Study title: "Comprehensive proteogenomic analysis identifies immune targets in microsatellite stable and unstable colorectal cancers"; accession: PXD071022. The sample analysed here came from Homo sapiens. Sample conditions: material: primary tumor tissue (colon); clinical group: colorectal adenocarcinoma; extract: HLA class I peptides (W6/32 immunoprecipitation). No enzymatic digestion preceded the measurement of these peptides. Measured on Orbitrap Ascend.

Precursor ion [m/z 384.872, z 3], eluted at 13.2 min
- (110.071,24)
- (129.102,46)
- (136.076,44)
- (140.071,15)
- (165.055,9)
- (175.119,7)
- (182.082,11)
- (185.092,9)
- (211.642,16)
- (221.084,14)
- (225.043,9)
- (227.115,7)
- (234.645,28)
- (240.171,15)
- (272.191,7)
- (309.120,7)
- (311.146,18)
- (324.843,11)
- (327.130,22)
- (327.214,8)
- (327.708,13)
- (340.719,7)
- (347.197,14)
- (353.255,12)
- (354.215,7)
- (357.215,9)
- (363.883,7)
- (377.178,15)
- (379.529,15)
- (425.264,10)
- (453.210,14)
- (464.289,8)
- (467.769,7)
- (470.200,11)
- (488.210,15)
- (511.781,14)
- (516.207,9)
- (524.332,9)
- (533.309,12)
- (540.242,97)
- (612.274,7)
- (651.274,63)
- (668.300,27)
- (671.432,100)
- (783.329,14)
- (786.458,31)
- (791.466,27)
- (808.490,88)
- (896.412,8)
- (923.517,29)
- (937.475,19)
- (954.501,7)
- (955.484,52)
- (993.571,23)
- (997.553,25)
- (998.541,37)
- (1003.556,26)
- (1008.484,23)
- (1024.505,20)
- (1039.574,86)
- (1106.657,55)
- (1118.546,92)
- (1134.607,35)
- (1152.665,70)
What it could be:
1. KKIDQSRDY, secure, 99%
Chemical formula: C49H81N15O17; Matched intensity: 26%; Bonds covered: 7 of 8; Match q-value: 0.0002; Species: Homo sapiens; Measured neutral mass: 1151.594 Da; Stretches of unproven order: R7-D8
Marked peaks:
129.102	b2++
136.076	Imm-Y
182.082	y1+
234.645	b4-NH3++
240.171	b2-NH3+
353.255	b3-NH3+
357.215	KID internal
453.210	y3+
540.242	y4+
651.274	y5-NH3+
668.300	y5+
783.329	y6+
896.412	y7+
954.501	b8-NH3+
1024.505	y8+